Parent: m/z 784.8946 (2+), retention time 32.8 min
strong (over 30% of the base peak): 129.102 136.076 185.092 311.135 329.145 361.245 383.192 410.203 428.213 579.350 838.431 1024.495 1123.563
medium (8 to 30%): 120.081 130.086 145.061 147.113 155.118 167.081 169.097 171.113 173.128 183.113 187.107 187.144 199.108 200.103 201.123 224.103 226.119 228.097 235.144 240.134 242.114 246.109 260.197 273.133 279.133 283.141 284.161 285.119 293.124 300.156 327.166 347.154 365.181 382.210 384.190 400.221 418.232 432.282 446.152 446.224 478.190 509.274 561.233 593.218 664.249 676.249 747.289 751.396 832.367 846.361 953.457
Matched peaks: 120.081 = Imm-F; 129.102 = y1-H2O; 130.086 = y1-NH3; 145.061 = b2; 147.113 = y1; 171.113 = VA internal; 173.128 = TV-CO internal; 183.113 = TV-H2O internal; 201.123 = TV internal; 228.097 = b3-H2O; 246.109 = b3; 260.197 = y2; 329.145 = b4-H2O; 347.154 = b4; 361.245 = y3; 418.232 = a5; 428.213 = b5-H2O; 432.282 = y4; 446.224 = b5; 579.350 = y5; 751.396 = y7; 838.431 = y8; 953.457 = y9; 1024.495 = y10; 1123.563 = y11
Candidate sequences:
1. SGTTVVADSGDFATIK (secure, 99%)
Molecular formula: C67H109N17O26
Calculated monoisotopic mass: 1567.7730 Da
Share of listed intensity explained: 52%
Protein: Transaldolase (AA0117_g5183, A0A177DIQ1)
Protein positions: 11-26
Termini: one end was not made by the enzyme

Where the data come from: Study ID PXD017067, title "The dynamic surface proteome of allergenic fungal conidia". Live conidia washed in ammonium bicarbonate, shaved with trypsin for 5 min, filtered and dried; secreted proteins purified by C4 SPE and digested. Nano-RSLC C18 reversed-phase, Q Exactive Plus/HF, positive mode, Top10 DDA with HCD. Sample conditions: organism: Alternaria alternata; material: resting conidia. Proteolytic enzyme: trypsin.